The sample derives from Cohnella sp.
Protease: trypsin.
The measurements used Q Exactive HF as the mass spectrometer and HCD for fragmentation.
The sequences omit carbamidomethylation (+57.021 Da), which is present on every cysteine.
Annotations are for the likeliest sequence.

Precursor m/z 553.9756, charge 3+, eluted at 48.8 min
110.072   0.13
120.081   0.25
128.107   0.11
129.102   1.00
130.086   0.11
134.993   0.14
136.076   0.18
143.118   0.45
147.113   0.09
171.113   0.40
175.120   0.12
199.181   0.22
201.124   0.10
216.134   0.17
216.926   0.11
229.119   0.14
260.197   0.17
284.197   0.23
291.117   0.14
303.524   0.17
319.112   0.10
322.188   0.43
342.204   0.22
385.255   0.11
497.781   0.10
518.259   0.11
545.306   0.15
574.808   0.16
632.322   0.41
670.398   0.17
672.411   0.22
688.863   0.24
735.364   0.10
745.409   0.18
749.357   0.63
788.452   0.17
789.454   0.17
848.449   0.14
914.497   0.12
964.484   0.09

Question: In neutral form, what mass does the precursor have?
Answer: Computed: 1658.905 Da. Method: (m/z − 1.00728) × 3.

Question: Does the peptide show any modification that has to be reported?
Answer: No, none.

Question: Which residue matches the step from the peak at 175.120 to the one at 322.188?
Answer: Difference 147.068, in line with phenylalanine (F) (residue mass 147.068).

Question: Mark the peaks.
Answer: 120.081 is imm(F), 143.118 is a2, 171.113 is b2, 175.120 is y1, 201.124 is int(ID-CO), 216.134 is int(SK), 229.119 is int(ID), 284.197 is b3, 322.188 is y2, 342.204 is int(IID), 518.259 is y10(2+), 574.808 is y11(2+), 632.322 is y12(2+), 688.863 is y13(2+), 745.409 is y14(2+), 749.357 is y7, 964.484 is y9

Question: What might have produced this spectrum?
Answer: AVIIDLASKPGGTDFR [0.99]

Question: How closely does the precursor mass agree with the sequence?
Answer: Expected m/z 553.9737; deviation +3.5 ppm.

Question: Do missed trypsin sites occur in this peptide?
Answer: Zero.

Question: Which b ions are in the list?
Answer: b2 and b3.

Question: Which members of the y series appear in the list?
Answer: y1, y2, y7, y9, y10, y11, y12, y13 and y14.